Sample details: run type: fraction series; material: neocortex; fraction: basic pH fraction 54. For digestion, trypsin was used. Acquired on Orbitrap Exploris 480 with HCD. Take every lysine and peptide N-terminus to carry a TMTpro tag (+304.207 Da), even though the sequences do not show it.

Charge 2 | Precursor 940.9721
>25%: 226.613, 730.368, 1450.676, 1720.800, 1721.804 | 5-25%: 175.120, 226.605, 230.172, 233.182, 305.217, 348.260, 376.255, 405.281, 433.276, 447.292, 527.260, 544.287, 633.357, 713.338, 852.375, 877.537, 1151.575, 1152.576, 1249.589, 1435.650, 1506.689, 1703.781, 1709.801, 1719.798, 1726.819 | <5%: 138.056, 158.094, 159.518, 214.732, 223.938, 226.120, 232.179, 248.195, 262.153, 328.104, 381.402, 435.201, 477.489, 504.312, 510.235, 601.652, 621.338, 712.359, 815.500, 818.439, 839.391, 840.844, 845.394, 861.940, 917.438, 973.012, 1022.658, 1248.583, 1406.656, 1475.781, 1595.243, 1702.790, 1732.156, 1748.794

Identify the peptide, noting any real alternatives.
AAGEGQFADWPQGSR
Estimated confidence: very high, 99%
Competing matches: none

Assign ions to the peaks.
y6 = 730.368; y1 = 175.120; y5 = 544.287; b1 = 376.255; b2 = 447.292; b9 = 1151.575; tag ion = 305.217; b4 = 633.357; y5-17 = 527.260; a1 = 348.260; y6-17 = 713.338; b6 = 818.439; y7 = 845.394; y2 = 262.153; b3 = 504.312; y11 = 1248.583; y6-18 = 712.359; y1-17 = 158.094

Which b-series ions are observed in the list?
b1, b2, b3, b4, b6 and b9.